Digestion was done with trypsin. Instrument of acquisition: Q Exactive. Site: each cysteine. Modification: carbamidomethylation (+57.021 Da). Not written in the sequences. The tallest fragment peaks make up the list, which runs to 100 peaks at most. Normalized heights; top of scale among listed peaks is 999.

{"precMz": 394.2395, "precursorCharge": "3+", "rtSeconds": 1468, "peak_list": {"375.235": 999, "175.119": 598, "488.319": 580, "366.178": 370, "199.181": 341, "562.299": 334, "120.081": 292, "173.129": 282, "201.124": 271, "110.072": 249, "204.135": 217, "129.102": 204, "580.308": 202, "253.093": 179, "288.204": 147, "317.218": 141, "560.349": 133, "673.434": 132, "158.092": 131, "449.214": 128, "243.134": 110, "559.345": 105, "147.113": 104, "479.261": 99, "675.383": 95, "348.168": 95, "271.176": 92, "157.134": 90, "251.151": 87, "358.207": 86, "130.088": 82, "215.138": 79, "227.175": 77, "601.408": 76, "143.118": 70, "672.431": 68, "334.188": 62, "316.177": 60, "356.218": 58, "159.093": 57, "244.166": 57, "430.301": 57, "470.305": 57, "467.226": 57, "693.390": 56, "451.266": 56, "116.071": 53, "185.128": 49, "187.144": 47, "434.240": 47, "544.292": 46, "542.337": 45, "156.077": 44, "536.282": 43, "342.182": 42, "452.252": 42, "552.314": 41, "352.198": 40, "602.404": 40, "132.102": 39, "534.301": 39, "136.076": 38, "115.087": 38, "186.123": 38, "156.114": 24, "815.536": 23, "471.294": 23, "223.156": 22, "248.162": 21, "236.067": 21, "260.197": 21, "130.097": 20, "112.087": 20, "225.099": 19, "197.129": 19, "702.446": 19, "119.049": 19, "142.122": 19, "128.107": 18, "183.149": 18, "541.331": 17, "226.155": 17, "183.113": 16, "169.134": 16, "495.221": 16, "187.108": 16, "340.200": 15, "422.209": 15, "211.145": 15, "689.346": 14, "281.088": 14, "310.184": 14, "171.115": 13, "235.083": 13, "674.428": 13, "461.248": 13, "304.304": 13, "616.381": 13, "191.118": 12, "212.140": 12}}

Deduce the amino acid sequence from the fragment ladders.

The precursor ion at m/z 394.2395 carries charge 3+, so its neutral mass is 1179.697 Da.

y series | from C-terminus | start H2O + H+ (19.018):
y1 175.119: +156.101 = R
y2 288.204: +113.085 = L/I
y3 375.235: +87.031 = S
y4 488.319: +113.084 = L/I
y5 601.408: +113.089 = L/I
y6 702.446: +101.038 = T
y7 815.536: +113.090 = L/I
Delta mass, final y ion to intact peptide (MH+): 365.17 = an unresolved gap

The b-ion series, read from the N-terminus, with a start of 1.007 (one proton):
b(n) 366.178: +365.171 = an unresolved gap
b(n) 479.261: +113.083 = L/I
b(n) 580.308: +101.047 = T
b(n) 693.390: +113.082 = L/I

Putting the steps together: <gap 365.171>LTLLSLR. This is not a full sequence. Leu and Ile weigh the same, so both are written L.

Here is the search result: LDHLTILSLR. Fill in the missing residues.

LDH accounts for the 365.171 gap (calc. 365.170).
Total: 1179.698 Da calculated, 1179.697 Da from the precursor.

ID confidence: almost certain
Interpreted peaks:
175.119 y1
288.204 y2
375.235 y3
488.319 y4
601.408 y5
702.446 y6
815.536 y7
366.178 b3
479.261 b4
580.308 b5
693.390 b6
158.092 y1-NH3
271.176 y2-NH3
358.207 y3-NH3
470.305 y4-H2O
471.294 y4-NH3
348.168 b3-H2O
461.248 b4-H2O
562.299 b5-H2O
675.383 b6-H2O
201.124 a2
451.266 a4
552.314 a5
187.144 int LT-CO
197.129 int LT-H2O
199.181 int IL-CO
215.138 int LT
223.156 int HL-CO
225.099 int DH-CO
227.175 int IL
251.151 int HL
253.093 int DH
334.188 int HLT-H2O
352.198 int HLT
467.226 int DHLT
110.072 immonium H
112.087 immonium R-NH3